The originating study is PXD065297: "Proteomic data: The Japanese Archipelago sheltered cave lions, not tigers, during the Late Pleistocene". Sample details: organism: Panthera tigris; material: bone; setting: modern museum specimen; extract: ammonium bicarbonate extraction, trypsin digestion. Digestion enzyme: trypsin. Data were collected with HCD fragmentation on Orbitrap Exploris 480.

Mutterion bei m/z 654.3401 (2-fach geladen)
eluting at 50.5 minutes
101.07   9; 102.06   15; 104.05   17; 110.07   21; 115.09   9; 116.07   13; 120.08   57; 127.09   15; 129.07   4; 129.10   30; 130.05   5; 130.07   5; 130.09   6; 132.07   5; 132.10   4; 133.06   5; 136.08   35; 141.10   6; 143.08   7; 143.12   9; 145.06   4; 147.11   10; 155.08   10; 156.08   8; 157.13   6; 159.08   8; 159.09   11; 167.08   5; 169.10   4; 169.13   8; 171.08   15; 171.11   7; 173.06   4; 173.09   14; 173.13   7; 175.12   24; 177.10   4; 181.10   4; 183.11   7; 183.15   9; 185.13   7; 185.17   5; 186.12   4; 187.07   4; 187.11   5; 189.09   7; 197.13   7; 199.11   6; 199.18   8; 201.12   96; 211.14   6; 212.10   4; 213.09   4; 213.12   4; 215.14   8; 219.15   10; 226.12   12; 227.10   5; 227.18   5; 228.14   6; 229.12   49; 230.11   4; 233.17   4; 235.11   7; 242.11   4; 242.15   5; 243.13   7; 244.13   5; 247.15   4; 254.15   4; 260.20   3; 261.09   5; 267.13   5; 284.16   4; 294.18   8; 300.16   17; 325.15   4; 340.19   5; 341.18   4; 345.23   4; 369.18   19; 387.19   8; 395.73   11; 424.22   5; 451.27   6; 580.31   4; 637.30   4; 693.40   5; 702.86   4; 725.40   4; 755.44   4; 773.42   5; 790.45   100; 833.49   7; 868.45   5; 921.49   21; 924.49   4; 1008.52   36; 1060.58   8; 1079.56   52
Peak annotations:
- y1, 175.12
- y3, 451.27
- y4, 580.31
- y5, 693.40
- y6, 790.45
- y6²⁺, 395.73
- y7, 921.49
- y8, 1008.52
- y9, 1079.56
- b2, 229.12
- b3, 300.16
- b4, 387.19
- y6-NH3, 773.42
- b4-H2O, 369.18
- a2, 201.12
- internal-IA-CO, 157.13
- internal-AS, 159.08
- internal-PL-CO, 183.15
- internal-IA, 185.13
- internal-PL, 211.14
- internal-LE-CO, 215.14
- internal-LE, 243.13
- internal-PLE, 340.19
- Imm-E, 102.06
- Imm-M, 104.05
- Imm-Y, 136.08
Best candidate: DIASMPLELYR
Assignment confidence: 0.99
Molecular formula: C58H94N14O18S; Theoretical neutral mass: 1306.6591 Da; Precursor error: +5.0 ppm; Bonds covered: 8 of 10